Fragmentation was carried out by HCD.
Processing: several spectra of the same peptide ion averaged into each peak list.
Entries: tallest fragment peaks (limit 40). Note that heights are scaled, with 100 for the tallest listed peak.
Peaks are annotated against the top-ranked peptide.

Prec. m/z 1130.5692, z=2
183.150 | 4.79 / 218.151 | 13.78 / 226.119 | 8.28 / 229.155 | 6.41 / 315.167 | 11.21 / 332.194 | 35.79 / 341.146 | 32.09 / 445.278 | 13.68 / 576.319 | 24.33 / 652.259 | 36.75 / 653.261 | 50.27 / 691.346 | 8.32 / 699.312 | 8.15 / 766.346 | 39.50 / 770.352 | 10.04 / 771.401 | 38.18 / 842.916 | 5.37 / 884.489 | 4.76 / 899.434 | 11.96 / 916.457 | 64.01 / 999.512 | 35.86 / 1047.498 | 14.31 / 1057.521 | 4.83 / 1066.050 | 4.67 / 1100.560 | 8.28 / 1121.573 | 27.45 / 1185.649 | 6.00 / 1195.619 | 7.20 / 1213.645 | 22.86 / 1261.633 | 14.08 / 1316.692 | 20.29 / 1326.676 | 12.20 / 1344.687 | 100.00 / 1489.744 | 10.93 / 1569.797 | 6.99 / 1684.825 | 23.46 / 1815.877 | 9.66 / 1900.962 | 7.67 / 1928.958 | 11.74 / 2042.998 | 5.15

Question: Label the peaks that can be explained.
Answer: 218.151 -> y2+ | 332.194 -> y3+ | 445.278 -> y4+ | 576.319 -> y5+ | 691.346 -> y6+ | 916.457 -> y8+ | 1047.498 -> y9+ | 1261.633 -> y11+ | 1489.744 -> y13+ | 1066.050 -> y19++ | 771.401 -> b7+ | 884.489 -> b8+ | 999.512 -> b9+ | 1100.560 -> b10+ | 1213.645 -> b11+ | 1344.687 -> b12+ | 1569.797 -> b14+ | 1684.825 -> b15+ | 842.916 -> b15++ | 1815.877 -> b16+ | 1928.958 -> b17+ | 2042.998 -> b18+ | 1057.521 -> b19++ | 315.167 -> y3-NH3+ | 899.434 -> y8-NH3+ | 1326.676 -> b12-H2O+ | 1185.649 -> a11+ | 1316.692 -> a12+ | 1900.962 -> a17+ | 1121.573 -> precursor-H2O++ | 226.119 -> int. PQ | 341.146 -> int. PQD | 699.312 -> int. PQDMIN

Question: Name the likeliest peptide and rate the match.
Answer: ERLSLGDLDTLMPQDMINAK
Assignment confidence: 0.99
Competing matches: none in contention

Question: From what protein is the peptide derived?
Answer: DNA-directed RNA polymerase subunit beta (rpoB, P0A8V2), residues 477 to 496.

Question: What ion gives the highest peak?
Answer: m/z 1344.687 is identified as b12+, representing the first 12 residues (ERLSLGDLDTLM), charge 1+.